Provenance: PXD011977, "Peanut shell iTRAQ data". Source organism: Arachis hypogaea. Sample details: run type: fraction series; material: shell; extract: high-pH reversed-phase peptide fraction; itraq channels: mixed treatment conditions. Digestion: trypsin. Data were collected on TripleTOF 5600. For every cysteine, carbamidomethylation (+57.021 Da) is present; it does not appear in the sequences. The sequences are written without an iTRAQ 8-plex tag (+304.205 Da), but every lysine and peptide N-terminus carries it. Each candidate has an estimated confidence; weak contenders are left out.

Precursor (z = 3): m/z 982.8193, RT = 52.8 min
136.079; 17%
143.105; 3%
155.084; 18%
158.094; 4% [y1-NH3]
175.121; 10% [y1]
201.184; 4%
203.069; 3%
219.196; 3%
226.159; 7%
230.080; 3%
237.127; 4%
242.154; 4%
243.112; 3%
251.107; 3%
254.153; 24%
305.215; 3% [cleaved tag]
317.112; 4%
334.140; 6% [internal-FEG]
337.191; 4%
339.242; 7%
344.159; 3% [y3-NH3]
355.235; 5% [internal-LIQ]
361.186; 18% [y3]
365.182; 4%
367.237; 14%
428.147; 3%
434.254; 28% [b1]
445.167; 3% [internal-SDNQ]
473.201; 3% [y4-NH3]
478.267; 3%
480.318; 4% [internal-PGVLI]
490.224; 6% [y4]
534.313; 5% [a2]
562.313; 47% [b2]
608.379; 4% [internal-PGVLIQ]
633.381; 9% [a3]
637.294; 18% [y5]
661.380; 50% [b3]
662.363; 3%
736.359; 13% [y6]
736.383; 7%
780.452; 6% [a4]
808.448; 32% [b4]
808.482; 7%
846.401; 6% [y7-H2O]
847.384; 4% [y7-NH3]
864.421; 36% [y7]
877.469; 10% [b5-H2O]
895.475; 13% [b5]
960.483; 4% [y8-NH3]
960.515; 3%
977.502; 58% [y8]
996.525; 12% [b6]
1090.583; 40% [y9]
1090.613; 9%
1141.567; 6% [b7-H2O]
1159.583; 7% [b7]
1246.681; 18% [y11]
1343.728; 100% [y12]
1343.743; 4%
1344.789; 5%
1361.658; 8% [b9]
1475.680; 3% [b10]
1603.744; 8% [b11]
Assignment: EQVFSTYSDNQPGVLIQVFEGER (prob. 0.99)
Formula: C124[13C]7H200N33[15N]O43 | Calculated monoisotopic mass: 2945.4714 Da | Error: -12.0 ppm | Matched intensity: 78% | Backbone bonds with an ion: 19 of 22 | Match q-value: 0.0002 | Observed mass: 2945.436 Da | Order not shown by the fragments: S8-D9, G13-V14, G21-E22